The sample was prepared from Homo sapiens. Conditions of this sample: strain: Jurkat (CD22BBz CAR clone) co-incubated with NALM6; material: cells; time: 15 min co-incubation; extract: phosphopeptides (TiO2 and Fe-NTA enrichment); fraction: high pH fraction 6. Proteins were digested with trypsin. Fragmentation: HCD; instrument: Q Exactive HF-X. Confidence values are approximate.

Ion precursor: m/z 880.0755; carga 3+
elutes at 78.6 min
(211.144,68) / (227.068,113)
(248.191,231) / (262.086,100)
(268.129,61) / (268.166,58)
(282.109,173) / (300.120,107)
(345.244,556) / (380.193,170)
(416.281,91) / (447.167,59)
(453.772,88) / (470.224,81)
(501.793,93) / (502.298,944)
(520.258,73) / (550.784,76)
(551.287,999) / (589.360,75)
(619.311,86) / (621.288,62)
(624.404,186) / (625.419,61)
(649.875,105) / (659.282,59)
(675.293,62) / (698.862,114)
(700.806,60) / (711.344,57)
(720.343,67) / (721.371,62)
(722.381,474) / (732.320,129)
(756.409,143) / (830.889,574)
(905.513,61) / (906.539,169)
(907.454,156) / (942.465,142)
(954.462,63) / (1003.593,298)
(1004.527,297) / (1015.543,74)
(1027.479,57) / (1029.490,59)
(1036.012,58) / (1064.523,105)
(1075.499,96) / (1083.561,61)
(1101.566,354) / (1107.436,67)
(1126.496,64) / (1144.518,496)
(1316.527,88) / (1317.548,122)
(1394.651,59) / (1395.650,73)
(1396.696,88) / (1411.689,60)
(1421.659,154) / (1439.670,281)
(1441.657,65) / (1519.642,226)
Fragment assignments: 248.191 = y2 +PK[Label:2H(4)] | 722.381 = y6 | 907.454 = y8 +GQ | 1101.566 = y10 +PP | 551.287 = y10++ | 698.862 = y13++ +PPT | 300.120 = b3 +DSP | 470.224 = b5 +LG | 1075.499 = b10 | 624.404 = y6-H3PO4 | 906.539 = y9-H3PO4 | 453.772 = y9-H3PO4++ | 1003.593 = y10-H3PO4 | 1083.561 = y10-H2O | 502.298 = y10-H3PO4++ | 649.875 = y13-H3PO4++ | 1036.012 = y19-H3PO4++ | 1064.523 = y20-H3PO4++ | 282.109 = b3-H2O | 1144.518 = b11-H3PO4 | 621.288 = b12-H3PO4++ | 1439.670 = b14-H3PO4 | 1519.642 = b14-H2O | 720.343 = b14-H3PO4++ | 211.144 = int(PL) | 268.166 = int(PLG) | 380.193 = int(PPGQ)
Best match: DSPLGPC[Carbamidomethyl]R[Label:13C(6)]GES[Phospho]PPTPPGQPPIS[Phospho]PK[Label:2H(4)]
How sure: probable
Alternative assignments: nothing close
Modifications: carbamidomethylation on C7, a heavy SILAC label on R8, phosphorylation on S11, phosphorylation on S22 and a SILAC label on K24
Calculated monoisotopic mass: 2637.1945 Da
Explained intensity: 60%
Bond coverage: 8 of 23
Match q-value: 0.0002
Protein match: Phosphatidylinositol 3,4,5-trisphosphate 5-phosphatase 1 (INPP5D, Q92835)
Observed mass: 2637.205 Da